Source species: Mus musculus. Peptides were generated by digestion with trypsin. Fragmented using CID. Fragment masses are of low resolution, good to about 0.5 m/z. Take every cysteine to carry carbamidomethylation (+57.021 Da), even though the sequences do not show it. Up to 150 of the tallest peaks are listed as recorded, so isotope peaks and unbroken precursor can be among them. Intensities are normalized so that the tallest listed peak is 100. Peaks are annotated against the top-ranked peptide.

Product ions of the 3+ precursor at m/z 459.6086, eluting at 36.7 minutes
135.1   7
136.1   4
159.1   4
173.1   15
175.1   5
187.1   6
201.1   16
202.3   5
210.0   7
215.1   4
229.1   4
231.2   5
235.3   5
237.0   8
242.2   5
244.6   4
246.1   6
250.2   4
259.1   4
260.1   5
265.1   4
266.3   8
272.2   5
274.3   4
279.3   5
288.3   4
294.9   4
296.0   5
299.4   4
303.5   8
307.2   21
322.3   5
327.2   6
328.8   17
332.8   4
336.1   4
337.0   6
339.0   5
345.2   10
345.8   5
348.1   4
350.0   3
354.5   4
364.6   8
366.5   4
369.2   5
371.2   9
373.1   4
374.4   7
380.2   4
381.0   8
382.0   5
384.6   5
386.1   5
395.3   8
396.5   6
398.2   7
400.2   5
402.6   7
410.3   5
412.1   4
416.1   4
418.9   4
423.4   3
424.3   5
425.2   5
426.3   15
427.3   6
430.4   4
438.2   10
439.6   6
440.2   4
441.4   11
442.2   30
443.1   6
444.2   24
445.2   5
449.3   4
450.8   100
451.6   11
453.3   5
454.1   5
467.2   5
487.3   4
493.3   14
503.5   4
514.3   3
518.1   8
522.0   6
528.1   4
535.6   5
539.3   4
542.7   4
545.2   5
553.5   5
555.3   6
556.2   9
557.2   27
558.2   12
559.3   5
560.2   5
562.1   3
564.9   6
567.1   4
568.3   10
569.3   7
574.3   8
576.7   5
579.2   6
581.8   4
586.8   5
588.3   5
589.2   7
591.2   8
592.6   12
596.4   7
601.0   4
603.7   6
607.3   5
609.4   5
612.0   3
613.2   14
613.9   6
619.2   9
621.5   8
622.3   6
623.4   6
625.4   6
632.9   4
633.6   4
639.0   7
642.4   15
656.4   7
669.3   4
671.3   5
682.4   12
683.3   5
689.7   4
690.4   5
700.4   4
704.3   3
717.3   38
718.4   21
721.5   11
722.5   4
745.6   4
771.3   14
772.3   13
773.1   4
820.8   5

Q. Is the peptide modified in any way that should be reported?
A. Yes. To report: a heavy SILAC label on K1 and a heavy SILAC label on K12.

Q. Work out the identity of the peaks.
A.
m/z 307.2: y3 +PGK(+6)
m/z 444.2: y4 +H
m/z 557.2: y5 +L
m/z 656.4: y6 +V
m/z 771.3: y7 +D
m/z 493.3: b4
m/z 721.5: b6 +ID
m/z 426.3: y4-18
m/z 328.8: y6^2 or y9^3
m/z 445.2: y4+i
m/z 558.2: y5+i
m/z 722.5: b6+i

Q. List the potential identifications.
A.
#1 K(+6)QMVIDVLHPGK(+6), very high

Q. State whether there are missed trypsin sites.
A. No missed sites.